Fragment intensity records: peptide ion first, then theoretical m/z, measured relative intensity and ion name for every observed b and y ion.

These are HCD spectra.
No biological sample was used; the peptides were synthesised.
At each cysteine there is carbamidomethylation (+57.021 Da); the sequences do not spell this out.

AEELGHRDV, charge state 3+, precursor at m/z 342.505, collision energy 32
118.086	2	y1
201.087	9	b2
233.113	1	y2
263.640	19	y4(2+)
292.151	24	y5(2+)
348.693	11	y6(2+)
389.214	25	y3
413.214	1	y7(2+)
526.273	22	y4
583.295	100	y5
696.379	31	y6
825.421	4	y7

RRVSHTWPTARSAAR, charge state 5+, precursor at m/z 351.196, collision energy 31
157.108	2	b2(2+)
175.119	21	y1
212.794	6	b5(3+)
246.156	4	y2
246.477	2	b6(3+)
250.159	3	b4(2+)
277.159	5	y8(3+)
308.503	4	b7(3+)
316.185	8	y6(2+)
317.193	3	y3
318.688	22	b5(2+)
366.709	25	y7(2+)
369.212	6	b6(2+)
398.216	2	b10(3+)
404.225	8	y4
415.236	100	y8(2+)
462.252	3	b7(2+)
499.310	3	b4
508.275	3	y9(2+)

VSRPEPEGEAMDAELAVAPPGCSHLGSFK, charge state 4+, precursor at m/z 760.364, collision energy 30
147.113	12	y1
172.108	4	b3(2+)
187.108	3	b2
294.181	6	y2
343.209	5	b3
426.714	3	b8(2+)
491.235	8	b9(2+)
526.754	8	b10(2+)
545.261	14	y10(2+)
551.319	4	y5
569.304	8	b5
592.274	4	b11(2+)
593.787	100	y11(2+)
629.306	15	y12(2+)
649.788	11	b12(2+)
666.357	7	b6
685.306	5	b13(2+)
714.359	7	y14(2+)
749.828	12	b14(2+)
795.400	7	b7
806.370	6	b15(2+)
852.421	7	b8
981.464	11	b9
992.462	5	y9
1052.501	10	b10
1052.504	10	b21(2+)
1089.515	17	y10
1186.567	22	y11
1257.604	5	y12
1498.648	6	b14

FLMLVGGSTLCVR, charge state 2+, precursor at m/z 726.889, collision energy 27
175.119	3	y1
261.160	29	b2
274.187	1	y2
392.200	31	b3
434.218	4	y3
474.750	3	y9(2+)
505.284	14	b4
531.292	3	y10(2+)
547.302	3	y4
596.812	4	y11(2+)
604.353	6	b5
648.350	4	y5
735.382	5	y6
792.403	17	y7
849.425	100	y8
948.493	51	y9
1061.577	19	y10
1192.618	15	y11

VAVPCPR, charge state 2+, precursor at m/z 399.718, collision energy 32
171.113	42	b2
175.119	7	y1
265.131	29	y4(2+)
270.181	1	b3
272.172	11	y2
314.665	2	y5(2+)
432.202	8	y3
529.255	100	y4
628.324	17	y5
699.361	17	y6

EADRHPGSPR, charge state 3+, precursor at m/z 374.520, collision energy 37
175.119	28	y1
257.143	29	y5(2+)
272.172	16	y2
359.204	11	y3
403.723	11	y7(2+)
416.225	100	y4
472.215	32	b4
496.755	3	y9(2+)
513.278	56	y5
609.274	5	b5

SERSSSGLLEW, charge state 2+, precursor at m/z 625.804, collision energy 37
205.097	46	y1
217.082	2	b2
334.140	3	y2
373.183	8	b3
402.696	1	b8(2+)
447.224	1	y3
460.215	3	b4
547.247	2	b5
560.308	1	y4
634.279	3	b6
691.301	42	b7
804.385	100	b8
917.469	41	b9
1034.526	1	y9
1046.511	46	b10

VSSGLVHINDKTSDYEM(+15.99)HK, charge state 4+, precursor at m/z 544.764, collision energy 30
147.113	17	y1
187.108	23	b2
444.245	4	b5
513.714	8	y8(2+)
539.602	6	b15(3+)
578.270	13	y14(3+)
634.972	20	y16(3+)
663.983	85	y17(3+)
692.296	7	y11(2+)
692.993	100	y18(3+)
723.313	13	y5
748.838	10	y12(2+)
817.367	27	y13(2+)
866.902	9	y14(2+)
923.444	7	y15(2+)
925.372	11	y7
951.954	8	y16(2+)
1026.420	10	y8

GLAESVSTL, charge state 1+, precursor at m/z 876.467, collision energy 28
171.113	21	b2
233.150	23	y2
242.150	57	b3
320.182	30	y3
371.193	60	b4
419.250	10	y4
458.225	84	b5
506.282	24	y5
557.293	100	b6
635.325	10	y6
644.325	36	b7
706.362	9	y7
745.373	15	b8

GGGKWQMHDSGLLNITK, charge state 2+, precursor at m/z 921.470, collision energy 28
147.113	7	y1
248.160	49	y2
300.167	24	b4
361.245	21	y3
475.287	29	y4
486.246	41	b5
588.372	19	y5
614.305	31	b6
627.788	14	b12(2+)
684.330	21	b13(2+)
741.351	100	b14(2+)
745.345	40	b7
758.477	6	y7
771.890	34	y13(2+)
797.893	72	b15(2+)
835.938	14	y14(2+)
845.509	41	y8
848.417	46	b16(2+)
864.448	15	y15(2+)
882.404	38	b8
960.536	33	y9
997.431	43	b9
1097.595	62	y10
1228.635	52	y11
1254.568	17	b12
1356.694	26	y12
1367.652	23	b13
1481.695	19	b14
1542.773	18	y13
1594.779	7	b15

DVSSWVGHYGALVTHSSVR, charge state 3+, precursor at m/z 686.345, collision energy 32
175.119	11	y1
215.103	47	b2
274.187	2	y2
293.159	14	y5(2+)
302.135	11	b3
343.683	16	y6(2+)
361.219	6	y3
389.167	4	b4
393.217	4	y7(2+)
448.251	25	y4
513.788	4	y10(2+)
575.246	3	b5
585.310	31	y5
595.320	10	y11(2+)
663.849	28	y12(2+)
674.314	2	b6
686.358	100	y6
692.360	63	y13(2+)
731.336	3	b7
741.894	38	y14(2+)
785.426	27	y7
834.934	22	y15(2+)
848.908	2	b16(2+)
868.395	3	b8
878.450	27	y16(2+)
898.510	16	y8
921.966	82	y17(2+)
969.548	9	y9
971.500	2	y18(2+)
1026.569	38	y10
1088.480	2	b10
1159.517	13	b11
1189.632	27	y11
1272.601	9	b12
1326.691	2	y12
1371.669	2	b13
1383.713	9	y13

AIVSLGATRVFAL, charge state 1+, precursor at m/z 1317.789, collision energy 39
185.128	100	b2
203.139	6	y2
284.197	46	b3
350.207	5	y3
371.229	62	b4
484.313	6	b5
541.334	17	b6
605.377	16	y5
612.372	14	b7
706.425	10	y6
713.419	5	b8
777.462	7	y7
834.483	23	y8
869.520	48	b9
947.567	13	y9
968.589	5	b10
1034.599	8	y10
1115.657	7	b11
1133.668	25	y11
1186.694	19	b12

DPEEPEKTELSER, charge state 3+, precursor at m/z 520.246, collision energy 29
175.119	6	y1
213.087	19	b2
252.642	1	y4(2+)
304.162	2	y2
342.130	18	b3
367.688	2	y6(2+)
391.194	20	y3
431.735	12	y7(2+)
463.709	1	b8(2+)
471.172	12	b4
496.256	5	y8(2+)
504.278	27	y4
528.230	1	b9(2+)
544.783	100	y9(2+)
568.225	1	b5
609.304	13	y10(2+)
633.320	17	y5
673.825	28	y11(2+)
697.268	2	b6
722.352	5	y12(2+)
734.368	27	y6
825.362	2	b7
862.463	12	y7
991.505	5	y8
1055.453	1	b9
1088.558	5	y9

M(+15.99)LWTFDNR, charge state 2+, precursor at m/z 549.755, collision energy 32
175.119	6	y1
261.127	24	b2
289.162	53	y2
404.189	8	y3
419.696	1	y6(2+)
447.206	17	b3
548.254	2	b4
551.257	20	y4
652.305	69	y5
838.384	100	y6
951.468	11	y7